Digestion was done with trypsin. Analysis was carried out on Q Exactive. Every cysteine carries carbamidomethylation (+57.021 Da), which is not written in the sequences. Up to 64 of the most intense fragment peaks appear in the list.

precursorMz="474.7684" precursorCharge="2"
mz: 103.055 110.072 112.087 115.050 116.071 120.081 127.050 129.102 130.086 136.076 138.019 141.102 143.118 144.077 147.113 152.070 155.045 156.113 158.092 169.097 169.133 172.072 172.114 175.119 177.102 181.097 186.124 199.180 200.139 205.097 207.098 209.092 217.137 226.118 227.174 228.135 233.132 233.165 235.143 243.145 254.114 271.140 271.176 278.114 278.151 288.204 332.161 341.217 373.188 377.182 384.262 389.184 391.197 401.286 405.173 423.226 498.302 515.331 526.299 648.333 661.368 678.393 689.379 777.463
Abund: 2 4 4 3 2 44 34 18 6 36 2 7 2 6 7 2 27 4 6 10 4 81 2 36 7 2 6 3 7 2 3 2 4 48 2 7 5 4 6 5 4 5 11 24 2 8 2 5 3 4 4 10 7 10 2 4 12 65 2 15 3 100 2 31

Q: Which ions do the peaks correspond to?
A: 175.119 is y1 +R, 288.204 is y2 +L, 401.286 is y3 +L, 515.331 is y4 +N, 678.393 is y5 +Y, 777.463 is y6 +V, 172.072 is b2 +GN, 271.140 is b3 +V, 158.092 is y1-NH3, 271.176 is y2-NH3, 384.262 is y3-NH3, 498.302 is y4-NH3, 661.368 is y5-NH3, 155.045 is b2-NH3, 254.114 is b3-NH3, 144.077 is a2, 243.145 is a3, 199.180 is LL-CO internal, 200.139 is NL-CO internal, 227.174 is LL internal, 228.135 is NL internal, 278.114 is YN internal, 341.217 is NLL internal, 377.182 is NVY internal, 391.197 is YNL internal, 112.087 is immonium R-NH3, 136.076 is immonium Y

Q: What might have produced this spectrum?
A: GNVYNLLR (0.99)

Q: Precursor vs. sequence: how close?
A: The theoretical m/z is 474.7667, which gives an error of +3.6 ppm.

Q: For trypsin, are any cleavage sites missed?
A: The peptide contains none.

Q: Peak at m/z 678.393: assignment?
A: The annotation at m/z 678.393 is y5, which stands for the last 5 residues (YNLLR), charge 1+.

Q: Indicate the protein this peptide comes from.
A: NAD-dependent epimerase/dehydratase family protein (gne, A0A0B7GSC4, Treponema phagedenis), residues 170 to 177.